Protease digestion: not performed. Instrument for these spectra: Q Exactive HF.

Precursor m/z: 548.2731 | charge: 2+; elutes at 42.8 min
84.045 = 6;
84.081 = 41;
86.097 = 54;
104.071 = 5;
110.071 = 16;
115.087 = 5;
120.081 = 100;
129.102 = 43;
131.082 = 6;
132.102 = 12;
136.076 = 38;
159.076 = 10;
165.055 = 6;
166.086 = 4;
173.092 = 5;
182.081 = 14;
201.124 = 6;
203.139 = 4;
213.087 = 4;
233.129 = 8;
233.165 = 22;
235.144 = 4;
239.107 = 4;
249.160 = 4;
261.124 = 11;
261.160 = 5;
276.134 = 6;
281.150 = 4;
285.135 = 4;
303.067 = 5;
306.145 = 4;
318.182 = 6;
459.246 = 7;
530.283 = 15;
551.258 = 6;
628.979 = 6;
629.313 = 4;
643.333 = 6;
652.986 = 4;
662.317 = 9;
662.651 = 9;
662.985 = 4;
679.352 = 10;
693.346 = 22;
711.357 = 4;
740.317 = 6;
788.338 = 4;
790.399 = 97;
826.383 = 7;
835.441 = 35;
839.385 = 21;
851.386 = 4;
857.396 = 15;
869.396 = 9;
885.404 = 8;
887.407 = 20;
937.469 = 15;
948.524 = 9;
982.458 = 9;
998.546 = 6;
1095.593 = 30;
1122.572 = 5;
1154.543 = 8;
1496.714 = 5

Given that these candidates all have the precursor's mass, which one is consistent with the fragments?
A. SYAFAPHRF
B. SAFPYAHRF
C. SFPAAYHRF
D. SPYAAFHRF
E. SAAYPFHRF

B
Matched b and y fragment ions: 2 for A, 8 for B, 3 for C, 2 for D and 4 for E.

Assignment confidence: near certain, 99%
Annotation: 166.086 -> y1 +F, 459.246 -> y3 +HR, 530.283 -> y4 +A, 693.346 -> y5 +Y, 790.399 -> y6 +P, 937.469 -> y7 +F, 159.076 -> b2 +SA, 306.145 -> b3 +F, 131.082 -> a2, 110.071 -> immonium H, 120.081 -> immonium F, 136.076 -> immonium Y